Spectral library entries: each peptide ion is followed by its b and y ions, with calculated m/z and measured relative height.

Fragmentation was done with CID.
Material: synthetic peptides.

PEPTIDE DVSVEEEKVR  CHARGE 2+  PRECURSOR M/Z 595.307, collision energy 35
175.119 2 y1
215.103 7 b2
274.187 6 y2
302.135 5 b3
330.687 1 y5²⁺
395.209 7 y6²⁺
401.203 2 b4
402.282 11 y3
444.743 16 y7²⁺
488.259 100 y8²⁺
530.246 3 b5
531.325 14 y4
537.793 46 y9²⁺
659.288 1 b6
660.367 23 y5
788.331 2 b7
789.410 55 y6
888.479 13 y7
916.426 1 b8
975.511 31 y8
1015.494 6 b9

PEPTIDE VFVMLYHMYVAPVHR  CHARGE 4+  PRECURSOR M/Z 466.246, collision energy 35
170.105 1 y4³⁺
175.119 1 y1
206.127 1 y3²⁺
247.144 11 b2
254.653 5 y4²⁺
281.161 1 y7³⁺
290.172 2 y5²⁺
312.178 1 y2
339.706 1 y6²⁺
346.213 2 b3
370.527 1 y9³⁺
411.246 1 y3
421.238 1 y7²⁺
424.882 3 y10³⁺
445.733 1 b7²⁺
477.253 1 b4
486.758 1 y8²⁺
506.257 18 y12³⁺
508.299 6 y4
511.254 1 b8²⁺
539.279 100 y13³⁺
555.287 2 y9²⁺
563.288 1 b14³⁺
579.336 2 y5
588.302 9 y14³⁺
590.337 1 b5
592.785 1 b9²⁺
636.819 2 y10²⁺
642.319 1 b10²⁺
677.838 1 b11²⁺
678.405 1 y6
693.361 10 y11²⁺
726.364 1 b12²⁺
753.400 1 b6
758.881 5 y12²⁺
775.899 1 b13²⁺
808.415 1 y13²⁺
841.468 1 y7
881.950 1 y14²⁺
890.459 1 b7
972.508 1 y8
1021.500 1 b8
1109.567 1 y9
1184.563 1 b9
1283.632 1 b10
1354.669 1 b11
1451.721 1 b12

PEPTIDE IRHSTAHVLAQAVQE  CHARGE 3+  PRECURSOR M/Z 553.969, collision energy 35
204.129 1 b3²⁺
270.192 1 b2
276.119 10 y2
298.169 1 b5²⁺
375.187 1 y3
402.217 1 b7²⁺
407.251 1 b3
446.225 1 y4
451.751 2 b8²⁺
494.283 1 b4
497.769 1 y9²⁺
508.293 2 b9²⁺
533.288 1 y10²⁺
543.812 1 b10²⁺
574.283 1 y5
595.331 1 b5
607.841 4 b11²⁺
627.328 1 y12²⁺
643.360 23 b12²⁺
666.368 1 b6
692.894 100 b13²⁺
756.923 88 b14²⁺
803.427 1 b7
857.473 1 y8
902.495 1 b8
994.532 1 y9
1015.580 1 b9
1086.617 1 b10
1214.675 1 b11

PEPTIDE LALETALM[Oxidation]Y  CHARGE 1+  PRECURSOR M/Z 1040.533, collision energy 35
329.117 2 y2
427.255 2 b4
442.201 3 y3
513.238 2 y4
528.303 3 b5
599.340 16 b6
614.285 18 y5
712.424 17 b7
743.328 5 y6
856.412 6 y7
859.459 100 b8
927.449 2 y8

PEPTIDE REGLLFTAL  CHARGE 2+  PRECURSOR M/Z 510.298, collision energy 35
203.139 22 y2
228.632 1 b4²⁺
285.174 1 b5²⁺
286.151 2 b2
304.187 23 y3
343.172 1 b3
358.708 1 b6²⁺
409.232 24 b7²⁺
444.751 100 b8²⁺
451.255 26 y4
456.257 10 b4
564.339 9 y5
569.341 27 b5
677.423 1 y6
716.409 45 b6
734.445 2 y7
817.457 56 b7
863.487 1 y8
888.494 35 b8